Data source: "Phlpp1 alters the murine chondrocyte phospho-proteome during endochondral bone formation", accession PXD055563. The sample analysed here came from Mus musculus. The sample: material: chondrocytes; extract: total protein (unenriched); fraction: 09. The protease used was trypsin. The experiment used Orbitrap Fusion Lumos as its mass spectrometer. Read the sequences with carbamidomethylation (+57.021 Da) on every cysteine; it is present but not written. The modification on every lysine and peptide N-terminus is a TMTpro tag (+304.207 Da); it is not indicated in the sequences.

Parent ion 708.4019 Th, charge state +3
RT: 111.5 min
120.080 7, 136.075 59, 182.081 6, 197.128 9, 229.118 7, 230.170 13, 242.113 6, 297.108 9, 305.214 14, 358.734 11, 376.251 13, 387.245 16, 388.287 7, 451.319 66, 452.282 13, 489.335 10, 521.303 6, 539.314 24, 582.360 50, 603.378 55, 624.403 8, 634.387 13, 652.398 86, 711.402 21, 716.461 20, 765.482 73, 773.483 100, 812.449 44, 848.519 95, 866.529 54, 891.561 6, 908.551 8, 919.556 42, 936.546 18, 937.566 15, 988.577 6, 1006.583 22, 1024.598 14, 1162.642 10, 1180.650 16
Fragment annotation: 120.080: Imm-F, 305.214: cleaved tag, 451.319: y1, 452.282: b1, 521.303: b2-18, 539.314: b2, 582.360: y2, 624.403: a3, 634.387: b3-18, 652.398: b3, 711.402: y3, 765.482: b4, 812.449: y4, 848.519: b5-18, 866.529: b5, 919.556: b6-18, 937.566: b6, 1006.583: b7-18, 1024.598: b7, 1180.650: b9-18
Likeliest peptide: FSLLTASSSITEMK, 99%
Theoretical neutral mass: 2122.1841 Da
Error: -0.1 ppm
Protein match: Brefeldin A-inhibited guanine nucleotide-exchange protein 2 (Arfgef2, A2A5R2)
Residues: 958-971